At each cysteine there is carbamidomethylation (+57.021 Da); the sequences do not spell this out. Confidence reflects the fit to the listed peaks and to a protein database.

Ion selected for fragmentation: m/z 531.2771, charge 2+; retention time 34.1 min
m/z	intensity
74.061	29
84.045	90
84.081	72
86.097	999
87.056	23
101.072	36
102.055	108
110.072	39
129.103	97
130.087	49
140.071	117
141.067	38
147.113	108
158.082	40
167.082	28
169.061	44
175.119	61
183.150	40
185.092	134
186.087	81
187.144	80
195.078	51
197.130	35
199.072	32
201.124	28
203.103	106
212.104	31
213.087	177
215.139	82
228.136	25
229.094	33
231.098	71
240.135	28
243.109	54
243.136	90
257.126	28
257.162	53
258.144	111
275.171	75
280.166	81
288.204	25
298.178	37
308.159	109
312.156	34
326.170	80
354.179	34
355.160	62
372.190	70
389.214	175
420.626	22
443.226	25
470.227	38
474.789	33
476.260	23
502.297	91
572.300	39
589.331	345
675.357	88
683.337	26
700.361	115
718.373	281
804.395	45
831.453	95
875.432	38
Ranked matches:
1) ETIESLNQK (prob. 99%)
Mods: none
Elemental formula: C44H76N12O18
Monoisotopic mass: 1060.5401 Da
Precursor mass error: -0.4 ppm
Bonds covered: 7 of 8
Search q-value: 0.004
Peptide ends: one end was not made by the enzyme
Residues the ladder does not order: E1-T2
Marked peaks: 74.06 Imm-T, 84.05 Imm-E-H2O, 84.08 Imm-K-NH3, 86.10 Imm-L/I, 87.06 Imm-N, 101.07 Imm-Q, 102.06 a1, 129.10 y1-H2O, 130.09 y1-NH3, 147.11 y1, 187.14 internal TI-CO, 197.13 internal TI-H2O, 201.12 internal SL, 203.10 a2, 213.09 b2-H2O, 215.14 internal TI, 228.14 internal LN, 231.10 b2, 243.11 internal NQ, 243.14 internal IE, 257.16 y2-H2O, 258.14 y2-NH3, 275.17 y2, 326.17 b3-H2O, 372.19 y3-NH3, 389.21 y3, 443.23 internal SLNQ, 502.30 y4, 572.30 y5-NH3, 589.33 y5, 700.36 y6-H2O, 718.37 y6, 831.45 y7

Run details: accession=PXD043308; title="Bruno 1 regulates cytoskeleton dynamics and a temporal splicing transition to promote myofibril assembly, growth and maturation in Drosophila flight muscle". This sample is of Drosophila melanogaster origin. Conditions of this sample: material: flight muscle. The proteins were cleaved with trypsin. Fragment spectra were generated by HCD and measured on Q Exactive HF.